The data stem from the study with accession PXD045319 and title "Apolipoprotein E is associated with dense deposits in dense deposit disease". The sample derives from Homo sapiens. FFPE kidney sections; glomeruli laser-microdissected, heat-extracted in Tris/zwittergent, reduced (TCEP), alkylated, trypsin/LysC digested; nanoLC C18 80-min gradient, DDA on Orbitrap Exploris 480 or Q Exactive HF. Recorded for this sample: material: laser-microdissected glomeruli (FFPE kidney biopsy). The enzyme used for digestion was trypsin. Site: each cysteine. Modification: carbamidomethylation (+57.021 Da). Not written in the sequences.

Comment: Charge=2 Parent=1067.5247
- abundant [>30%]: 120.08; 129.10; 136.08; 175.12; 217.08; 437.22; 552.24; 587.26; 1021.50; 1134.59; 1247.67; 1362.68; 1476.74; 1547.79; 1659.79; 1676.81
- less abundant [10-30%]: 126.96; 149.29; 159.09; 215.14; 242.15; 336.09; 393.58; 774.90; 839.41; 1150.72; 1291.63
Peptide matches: {"DTLQEANDILNNLKDFDR": 0.99}
Elemental formula: C90H144N26O34 | Precursor mass error: +0.5 ppm | Backbone bonds with an ion: 11 of 17 | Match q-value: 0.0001 | Protein: Laminin subunit gamma-1 (LAMC1, P11047) | Organism: Homo sapiens | Precursor neutral mass: 2133.035 Da | Order taken from the database: D1-T2, L3-Q4, N11-K14, F16-D17
Fragment assignments: 175.12 y1; 437.22 y3; 552.24 y4; 1021.50 y8; 1134.59 y9; 1247.67 y10; 1362.68 y11; 1476.74 y12; 1547.79 y13; 1676.81 y14; 217.08 b2; 587.26 b5; 1659.79 y14-NH3; 215.14 internal TL; 242.15 internal LQ; 120.08 immonium F